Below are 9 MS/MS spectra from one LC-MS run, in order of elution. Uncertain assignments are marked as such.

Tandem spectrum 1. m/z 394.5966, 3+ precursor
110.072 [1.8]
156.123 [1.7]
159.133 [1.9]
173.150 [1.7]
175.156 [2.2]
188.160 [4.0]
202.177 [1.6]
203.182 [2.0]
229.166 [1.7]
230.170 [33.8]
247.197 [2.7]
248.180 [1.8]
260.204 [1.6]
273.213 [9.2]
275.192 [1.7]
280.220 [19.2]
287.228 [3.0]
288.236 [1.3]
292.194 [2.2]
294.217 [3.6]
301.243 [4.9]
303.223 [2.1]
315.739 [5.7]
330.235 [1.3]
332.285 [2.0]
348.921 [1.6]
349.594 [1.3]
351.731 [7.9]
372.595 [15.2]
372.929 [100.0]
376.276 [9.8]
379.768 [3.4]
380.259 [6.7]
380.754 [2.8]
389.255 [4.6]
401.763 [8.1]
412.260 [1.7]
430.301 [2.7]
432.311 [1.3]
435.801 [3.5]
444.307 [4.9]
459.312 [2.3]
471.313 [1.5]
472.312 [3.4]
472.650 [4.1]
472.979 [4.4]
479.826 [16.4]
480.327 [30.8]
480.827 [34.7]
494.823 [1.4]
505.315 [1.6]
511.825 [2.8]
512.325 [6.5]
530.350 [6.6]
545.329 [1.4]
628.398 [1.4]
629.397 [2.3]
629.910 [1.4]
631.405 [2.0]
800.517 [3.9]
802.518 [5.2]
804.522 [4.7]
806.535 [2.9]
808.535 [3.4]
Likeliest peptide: unassigned

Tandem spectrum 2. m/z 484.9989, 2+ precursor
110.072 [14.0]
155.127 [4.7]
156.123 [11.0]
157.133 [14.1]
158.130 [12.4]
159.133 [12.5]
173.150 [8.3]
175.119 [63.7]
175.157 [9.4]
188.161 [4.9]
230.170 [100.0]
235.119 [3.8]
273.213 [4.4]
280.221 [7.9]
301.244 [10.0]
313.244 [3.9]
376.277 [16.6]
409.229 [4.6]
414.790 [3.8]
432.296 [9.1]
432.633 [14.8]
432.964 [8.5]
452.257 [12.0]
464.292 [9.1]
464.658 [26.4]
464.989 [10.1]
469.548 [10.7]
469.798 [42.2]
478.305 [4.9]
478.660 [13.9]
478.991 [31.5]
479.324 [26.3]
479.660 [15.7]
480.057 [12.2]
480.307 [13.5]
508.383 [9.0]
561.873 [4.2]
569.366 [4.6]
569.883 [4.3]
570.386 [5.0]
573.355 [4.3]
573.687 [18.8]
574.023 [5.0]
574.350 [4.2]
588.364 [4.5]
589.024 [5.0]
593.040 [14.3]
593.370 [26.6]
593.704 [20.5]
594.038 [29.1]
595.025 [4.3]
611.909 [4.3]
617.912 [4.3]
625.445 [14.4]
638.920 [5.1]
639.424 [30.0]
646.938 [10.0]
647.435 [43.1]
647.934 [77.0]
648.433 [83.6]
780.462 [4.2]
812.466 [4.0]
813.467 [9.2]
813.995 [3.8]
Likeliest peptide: unidentified

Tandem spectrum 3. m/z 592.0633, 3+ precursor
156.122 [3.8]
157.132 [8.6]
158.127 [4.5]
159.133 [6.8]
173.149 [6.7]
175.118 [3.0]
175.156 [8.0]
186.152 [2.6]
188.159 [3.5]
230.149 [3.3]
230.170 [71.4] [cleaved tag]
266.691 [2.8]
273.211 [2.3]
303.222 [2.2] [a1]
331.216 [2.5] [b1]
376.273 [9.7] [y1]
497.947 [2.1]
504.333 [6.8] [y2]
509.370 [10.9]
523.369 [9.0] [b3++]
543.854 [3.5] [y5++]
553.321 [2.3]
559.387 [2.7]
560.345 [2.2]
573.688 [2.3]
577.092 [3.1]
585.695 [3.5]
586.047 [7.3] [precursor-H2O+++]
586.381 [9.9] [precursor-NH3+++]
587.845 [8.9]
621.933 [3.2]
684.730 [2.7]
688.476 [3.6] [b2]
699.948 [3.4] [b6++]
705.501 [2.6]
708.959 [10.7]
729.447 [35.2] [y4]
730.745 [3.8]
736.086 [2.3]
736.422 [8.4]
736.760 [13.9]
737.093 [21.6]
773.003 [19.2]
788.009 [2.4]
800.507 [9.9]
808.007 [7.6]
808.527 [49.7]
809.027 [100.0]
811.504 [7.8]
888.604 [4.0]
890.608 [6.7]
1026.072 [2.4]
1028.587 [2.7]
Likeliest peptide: [TMT6plex]-TK[TMT6plex]K[TMT6plex]PQQK[TMT6plex]
P(correct): 65%

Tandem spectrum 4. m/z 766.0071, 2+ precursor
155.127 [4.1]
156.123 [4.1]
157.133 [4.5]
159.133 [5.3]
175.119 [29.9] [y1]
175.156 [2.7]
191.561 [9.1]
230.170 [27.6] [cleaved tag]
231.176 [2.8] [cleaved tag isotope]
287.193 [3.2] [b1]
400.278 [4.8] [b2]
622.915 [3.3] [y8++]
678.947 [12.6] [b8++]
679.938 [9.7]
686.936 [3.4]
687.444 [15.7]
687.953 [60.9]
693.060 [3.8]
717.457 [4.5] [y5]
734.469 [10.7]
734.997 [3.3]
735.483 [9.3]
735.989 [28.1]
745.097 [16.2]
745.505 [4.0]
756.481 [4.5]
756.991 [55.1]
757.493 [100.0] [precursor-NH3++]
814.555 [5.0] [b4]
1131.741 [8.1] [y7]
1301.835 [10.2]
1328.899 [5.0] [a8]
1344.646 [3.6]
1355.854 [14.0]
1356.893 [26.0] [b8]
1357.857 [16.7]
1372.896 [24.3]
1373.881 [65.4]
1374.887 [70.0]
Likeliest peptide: [TMT6plex]-GLGK[TMT6plex]GGAK[TMT6plex]R
P(correct): 90%
Mods: a TMT 6/10/11-plex tag on the N-terminus, a TMT 6/10/11-plex tag on K4 and a TMT 6/10/11-plex tag on K8 | Species: Mus musculus

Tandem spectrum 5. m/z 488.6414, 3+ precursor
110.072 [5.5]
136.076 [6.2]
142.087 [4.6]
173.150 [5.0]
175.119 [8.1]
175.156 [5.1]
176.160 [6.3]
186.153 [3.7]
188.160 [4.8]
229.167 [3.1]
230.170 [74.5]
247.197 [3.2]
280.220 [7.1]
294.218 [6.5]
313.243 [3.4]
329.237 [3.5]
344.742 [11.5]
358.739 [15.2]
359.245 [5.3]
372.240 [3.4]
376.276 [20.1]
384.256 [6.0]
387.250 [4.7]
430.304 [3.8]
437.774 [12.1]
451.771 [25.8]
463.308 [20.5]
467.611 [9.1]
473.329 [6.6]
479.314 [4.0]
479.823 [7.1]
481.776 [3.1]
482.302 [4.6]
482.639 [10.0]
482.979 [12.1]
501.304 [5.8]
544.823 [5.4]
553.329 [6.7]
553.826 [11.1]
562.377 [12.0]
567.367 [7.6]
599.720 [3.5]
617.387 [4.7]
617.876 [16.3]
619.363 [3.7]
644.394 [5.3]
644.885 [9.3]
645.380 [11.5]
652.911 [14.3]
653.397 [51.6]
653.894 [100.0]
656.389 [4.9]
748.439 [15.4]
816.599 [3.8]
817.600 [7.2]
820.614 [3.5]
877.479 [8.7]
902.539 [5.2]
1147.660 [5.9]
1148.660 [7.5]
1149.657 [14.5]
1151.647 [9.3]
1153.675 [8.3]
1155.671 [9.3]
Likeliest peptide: unassigned

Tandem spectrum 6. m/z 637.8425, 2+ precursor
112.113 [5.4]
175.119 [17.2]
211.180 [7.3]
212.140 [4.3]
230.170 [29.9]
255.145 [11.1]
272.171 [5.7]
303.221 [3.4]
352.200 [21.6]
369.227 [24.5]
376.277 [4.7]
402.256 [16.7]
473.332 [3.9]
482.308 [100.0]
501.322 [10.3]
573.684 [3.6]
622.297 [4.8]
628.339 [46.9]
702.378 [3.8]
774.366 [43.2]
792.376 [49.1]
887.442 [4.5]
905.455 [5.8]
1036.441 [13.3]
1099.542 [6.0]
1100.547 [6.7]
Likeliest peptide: unassigned

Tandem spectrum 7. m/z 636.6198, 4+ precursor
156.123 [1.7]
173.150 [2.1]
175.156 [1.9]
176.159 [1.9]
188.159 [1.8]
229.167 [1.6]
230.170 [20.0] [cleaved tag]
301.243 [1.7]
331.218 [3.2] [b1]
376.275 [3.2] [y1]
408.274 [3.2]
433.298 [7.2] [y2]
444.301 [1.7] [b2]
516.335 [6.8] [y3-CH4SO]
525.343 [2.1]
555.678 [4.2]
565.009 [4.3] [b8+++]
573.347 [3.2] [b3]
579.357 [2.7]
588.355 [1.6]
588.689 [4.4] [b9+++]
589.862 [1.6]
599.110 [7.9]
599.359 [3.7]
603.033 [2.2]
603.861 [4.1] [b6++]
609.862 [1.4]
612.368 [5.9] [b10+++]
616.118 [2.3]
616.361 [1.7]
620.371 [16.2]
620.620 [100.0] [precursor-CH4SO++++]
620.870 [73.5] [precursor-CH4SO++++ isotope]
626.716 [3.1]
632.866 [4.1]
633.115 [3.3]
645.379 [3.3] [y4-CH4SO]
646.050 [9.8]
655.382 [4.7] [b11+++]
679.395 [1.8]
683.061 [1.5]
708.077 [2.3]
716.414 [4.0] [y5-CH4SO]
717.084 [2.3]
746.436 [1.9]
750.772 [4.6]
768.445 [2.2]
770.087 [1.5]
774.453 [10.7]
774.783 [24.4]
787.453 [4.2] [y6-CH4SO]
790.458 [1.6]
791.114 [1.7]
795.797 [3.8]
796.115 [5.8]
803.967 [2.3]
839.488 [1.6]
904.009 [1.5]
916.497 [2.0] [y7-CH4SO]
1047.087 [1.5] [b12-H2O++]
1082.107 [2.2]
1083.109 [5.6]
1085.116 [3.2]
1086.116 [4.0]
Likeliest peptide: [TMT6plex]-TIEK[TMT6plex]FEK[TMT6plex]EAAEM[Oxidation]GK[TMT6plex]
P(correct): 90%
Mods: a TMT 6/10/11-plex tag on the N-terminus, a TMT 6/10/11-plex tag on K4, a TMT 6/10/11-plex tag on K7, oxidation on M12 and a TMT 6/10/11-plex tag on K14

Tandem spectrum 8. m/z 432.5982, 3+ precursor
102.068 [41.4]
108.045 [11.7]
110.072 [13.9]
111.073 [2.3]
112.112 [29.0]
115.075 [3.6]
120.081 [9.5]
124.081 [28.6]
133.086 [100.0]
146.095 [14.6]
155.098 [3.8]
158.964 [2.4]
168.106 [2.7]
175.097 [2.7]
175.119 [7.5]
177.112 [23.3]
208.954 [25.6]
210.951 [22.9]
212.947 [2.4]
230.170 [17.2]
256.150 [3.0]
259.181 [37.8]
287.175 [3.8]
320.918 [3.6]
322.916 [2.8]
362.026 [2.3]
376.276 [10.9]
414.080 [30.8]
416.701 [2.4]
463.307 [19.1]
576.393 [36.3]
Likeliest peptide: none found

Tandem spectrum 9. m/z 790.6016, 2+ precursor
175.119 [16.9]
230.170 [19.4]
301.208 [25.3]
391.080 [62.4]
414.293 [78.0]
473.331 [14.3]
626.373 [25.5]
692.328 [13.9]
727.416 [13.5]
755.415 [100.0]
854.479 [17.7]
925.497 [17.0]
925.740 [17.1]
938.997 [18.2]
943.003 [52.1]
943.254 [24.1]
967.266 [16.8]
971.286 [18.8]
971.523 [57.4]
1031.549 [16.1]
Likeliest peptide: no reliable match

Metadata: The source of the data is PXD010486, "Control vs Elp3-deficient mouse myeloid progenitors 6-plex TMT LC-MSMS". The sample material stems from Mus musculus. The study asks how loss of the tRNA-modifying Elongator subunit Elp3 changes the proteome of mouse bone marrow myeloid progenitors. Three pooled control (Elp3fl/fl) and three Elp3-deficient (Elp3fl/fl vav-iCre) samples were labelled with TMT 6-plex, combined and analysed together. Sample details: material: bone marrow myeloid progenitor cells (Lineage- Sca1- Kit+); genotypes mixed: control (Elp3 floxed) and Elp3-deficient (Elp3 floxed vav-iCre), 3 each. Protein cleavage by trypsin. Which instrument? Q Exactive.